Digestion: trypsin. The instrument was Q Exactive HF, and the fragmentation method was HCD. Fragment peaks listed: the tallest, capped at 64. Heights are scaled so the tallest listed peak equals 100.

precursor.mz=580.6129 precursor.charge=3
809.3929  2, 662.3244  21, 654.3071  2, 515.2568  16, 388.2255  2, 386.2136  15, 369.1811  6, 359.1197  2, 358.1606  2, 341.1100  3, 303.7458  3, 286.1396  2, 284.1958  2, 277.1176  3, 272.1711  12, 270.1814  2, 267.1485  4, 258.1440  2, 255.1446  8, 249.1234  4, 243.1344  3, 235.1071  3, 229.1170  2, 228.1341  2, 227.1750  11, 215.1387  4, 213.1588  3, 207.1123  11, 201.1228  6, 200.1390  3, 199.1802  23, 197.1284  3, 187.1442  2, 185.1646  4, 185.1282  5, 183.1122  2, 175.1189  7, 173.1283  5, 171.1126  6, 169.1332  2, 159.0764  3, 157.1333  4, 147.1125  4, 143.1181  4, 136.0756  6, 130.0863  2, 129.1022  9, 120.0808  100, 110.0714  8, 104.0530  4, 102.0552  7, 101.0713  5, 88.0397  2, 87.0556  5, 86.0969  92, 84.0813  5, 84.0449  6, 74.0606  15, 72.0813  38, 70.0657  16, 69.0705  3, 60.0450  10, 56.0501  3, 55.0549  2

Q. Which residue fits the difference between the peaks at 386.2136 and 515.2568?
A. gap=129.0432; residue=glutamate (E); residue mass=129.0426

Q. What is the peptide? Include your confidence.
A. ILEDNSTASFFENPR
Match confidence: very high

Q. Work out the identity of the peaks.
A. imm F = 120.0808, imm L/I = 86.0969, a2 = 199.1802, y5 = 662.3244, y4 = 515.2568, imm P = 70.0657, imm T = 74.0606, y3 = 386.2136, y2 = 272.1711, int(SF-CO) = 207.1123, b2 = 227.1750, imm S = 60.0450, y2-NH3 = 255.1446, y1 = 175.1189, imm E = 102.0552, imm E-H2O = 84.0449, imm N = 87.0556, int(LE-CO) = 215.1387, y4-H2O++ = 249.1234, int(FE) = 277.1176, int(AS) = 159.0764, int(EDN-H2O) = 341.1100, int(LE) = 243.1344, int(SF) = 235.1071, y6 = 809.3929, int(EDN) = 359.1197, int(LED) = 358.1606, b6-H2O = 654.3071, imm D = 88.0397

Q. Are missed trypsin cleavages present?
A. Missed sites: 0.

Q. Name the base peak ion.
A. Identity of m/z 120.0808: imm F - the immonium ion of phenylalanine.

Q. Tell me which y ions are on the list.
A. y1, y2, y3, y4, y5 and y6.

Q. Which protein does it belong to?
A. ATPase component (GlnQ) (FTRO_0041770, A0A3F3HG97), residues 217 to 231.